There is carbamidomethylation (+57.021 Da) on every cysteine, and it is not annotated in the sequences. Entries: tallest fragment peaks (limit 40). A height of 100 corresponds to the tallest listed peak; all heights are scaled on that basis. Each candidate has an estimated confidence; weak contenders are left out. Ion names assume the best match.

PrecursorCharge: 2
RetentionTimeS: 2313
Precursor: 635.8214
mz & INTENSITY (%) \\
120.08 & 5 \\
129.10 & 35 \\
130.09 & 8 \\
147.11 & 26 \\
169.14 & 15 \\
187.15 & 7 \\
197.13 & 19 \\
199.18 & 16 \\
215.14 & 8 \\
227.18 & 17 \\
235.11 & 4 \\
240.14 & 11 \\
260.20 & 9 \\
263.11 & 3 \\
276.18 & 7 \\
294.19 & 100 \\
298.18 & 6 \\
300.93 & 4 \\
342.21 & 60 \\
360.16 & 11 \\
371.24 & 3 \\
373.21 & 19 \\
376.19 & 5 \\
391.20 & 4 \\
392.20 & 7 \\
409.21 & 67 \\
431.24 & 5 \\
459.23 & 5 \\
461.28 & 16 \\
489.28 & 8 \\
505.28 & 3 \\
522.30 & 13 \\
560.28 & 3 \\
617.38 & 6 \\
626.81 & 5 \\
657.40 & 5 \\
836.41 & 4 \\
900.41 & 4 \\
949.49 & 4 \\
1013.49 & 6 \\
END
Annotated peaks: 147.11 y1 +K, 260.20 y2 +I, 1013.49 y8, 371.24 b3 +EKL, 130.09 y1-NH3, 240.14 b2-H2O, 626.81 precursor-H2O 2+, 120.08 imm. F
Candidates: {"EKLAM[Oxidation]FCDIK": "high"}
PTMs: oxidation on M5; Calculated mass: 1269.6097 Da; Backbone bonds with an ion: 4 of 9; Source protein: CTP synthase (pyrG, A0A1D2JY35); Residues whose order the peaks leave open: E1-K2, A4-D8

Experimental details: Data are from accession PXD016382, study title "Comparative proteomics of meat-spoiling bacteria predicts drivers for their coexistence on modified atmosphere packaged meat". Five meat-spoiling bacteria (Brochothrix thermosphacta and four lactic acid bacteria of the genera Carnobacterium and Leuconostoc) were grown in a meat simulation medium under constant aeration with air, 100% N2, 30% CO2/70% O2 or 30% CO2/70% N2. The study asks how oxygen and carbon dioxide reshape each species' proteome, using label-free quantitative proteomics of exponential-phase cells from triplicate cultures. Conditions of this sample: material: bacterial cells; medium: meat simulation medium; time: exponential growth phase. Proteolytic enzyme: trypsin. Spectra from Q Exactive HF-X, fragmentation method HCD.